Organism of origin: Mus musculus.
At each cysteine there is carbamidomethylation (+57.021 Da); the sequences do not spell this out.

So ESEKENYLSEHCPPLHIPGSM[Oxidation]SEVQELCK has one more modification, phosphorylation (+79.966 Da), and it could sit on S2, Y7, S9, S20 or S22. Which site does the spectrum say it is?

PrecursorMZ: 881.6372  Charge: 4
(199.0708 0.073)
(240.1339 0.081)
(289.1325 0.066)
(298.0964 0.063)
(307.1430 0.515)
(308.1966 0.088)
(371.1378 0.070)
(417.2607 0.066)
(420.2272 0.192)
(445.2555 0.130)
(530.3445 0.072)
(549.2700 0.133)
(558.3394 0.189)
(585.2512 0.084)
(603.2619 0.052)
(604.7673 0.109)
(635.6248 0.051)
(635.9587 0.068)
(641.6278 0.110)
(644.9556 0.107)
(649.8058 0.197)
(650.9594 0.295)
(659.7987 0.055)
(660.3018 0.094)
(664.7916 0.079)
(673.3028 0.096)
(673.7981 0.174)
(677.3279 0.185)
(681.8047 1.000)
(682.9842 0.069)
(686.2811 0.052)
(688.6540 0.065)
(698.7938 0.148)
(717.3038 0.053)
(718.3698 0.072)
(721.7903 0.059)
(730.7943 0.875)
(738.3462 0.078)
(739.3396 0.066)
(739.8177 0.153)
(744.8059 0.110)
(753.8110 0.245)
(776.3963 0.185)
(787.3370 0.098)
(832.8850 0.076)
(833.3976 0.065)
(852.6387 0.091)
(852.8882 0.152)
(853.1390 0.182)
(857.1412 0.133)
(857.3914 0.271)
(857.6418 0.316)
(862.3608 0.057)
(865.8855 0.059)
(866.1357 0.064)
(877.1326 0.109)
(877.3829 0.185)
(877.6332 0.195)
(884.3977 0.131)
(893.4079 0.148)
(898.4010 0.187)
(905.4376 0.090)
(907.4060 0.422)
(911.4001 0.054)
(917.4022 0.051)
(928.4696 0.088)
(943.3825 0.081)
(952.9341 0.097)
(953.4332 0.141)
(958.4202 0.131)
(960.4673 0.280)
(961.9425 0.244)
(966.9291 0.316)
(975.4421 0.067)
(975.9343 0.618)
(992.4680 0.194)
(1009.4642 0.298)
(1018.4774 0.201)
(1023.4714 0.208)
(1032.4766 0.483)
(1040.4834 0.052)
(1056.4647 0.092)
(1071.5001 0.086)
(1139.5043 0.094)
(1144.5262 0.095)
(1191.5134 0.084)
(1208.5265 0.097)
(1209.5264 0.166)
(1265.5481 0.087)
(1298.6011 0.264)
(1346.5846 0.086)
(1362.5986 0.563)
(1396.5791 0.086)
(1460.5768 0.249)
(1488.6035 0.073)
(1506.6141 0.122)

S20 fits y8+ at 992.4680 and y9+ at 1139.5043; the alternative, S22, fails to. The assignment to S20 agrees with y12++ at 730.7943, b16++ at 975.9343 and b17++ at 1032.4766, while the assignment to S9 does not. Ion(s) y12++ at 730.7943, b16++ at 975.9343 and b17++ at 1032.4766: match for S20, no match for Y7. Site assignment: S20 (ESEKENYLSEHCPPLHIPGS[Phospho]M[Oxidation]SEVQELCK).

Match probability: 98%
Peak annotations: {"b2-H2O+": 199.0708, "y2-H2O+": 289.1325, "int. HC": 298.0964, "y2+": 307.1430, "int. PPL": 308.1966, "y3+": 420.2272, "int. PPLH": 445.2555, "y4+": 549.2700, "int. PPLHI": 558.3394, "b5-H2O+": 585.2512, "b5+": 603.2619, "y10-H3PO4++": 604.7673, "b16+++": 650.9594, "y5-NH3+": 660.3018, "b11-H2O++": 664.7916, "y17+++": 673.3028, "b11++": 673.7981, "y5+": 677.3279, "y12-H3PO4++": 681.8047, "b17+++": 688.6540, "y12-CH4SO++": 698.7938, "b6+": 717.3038, "y12-H2O++": 721.7903, "y12++": 730.7943, "y13-H3PO4++": 738.3462, "b12-H2O++": 744.8059, "b12++": 753.8110, "y6+": 776.3963, "y13++": 787.3370, "precursor-H3PO4++++": 857.1412, "precursor-H3PO4++++ M+1": 857.3914, "precursor-H3PO4++++ M+2": 857.6418, "b7-H2O+": 862.3608, "precursor-H2O++++": 877.1326, "precursor-NH3++++": 877.3829, "precursor-NH3++++ M+1": 877.6332, "b15-H2O++": 898.4010, "y7+": 905.4376, "b15++": 907.4060, "y17-H3PO4++": 960.4673, "b16-H2O++": 966.9291, "b8-H2O+": 975.4421, "b16++": 975.9343, "y8+": 992.4680, "y17++": 1009.4642, "b17-H2O++": 1023.4714, "b17++": 1032.4766, "y18-H3PO4++": 1040.4834, "y9+": 1139.5043, "b10-H2O+": 1191.5134, "y10-H3PO4+": 1208.5265, "b10+": 1209.5264, "y11-H3PO4+": 1265.5481, "b11+": 1346.5846, "y12-H3PO4+": 1362.5986, "y12-CH4SO+": 1396.5791, "y12+": 1460.5768, "b12-H2O+": 1488.6035, "b12+": 1506.6141}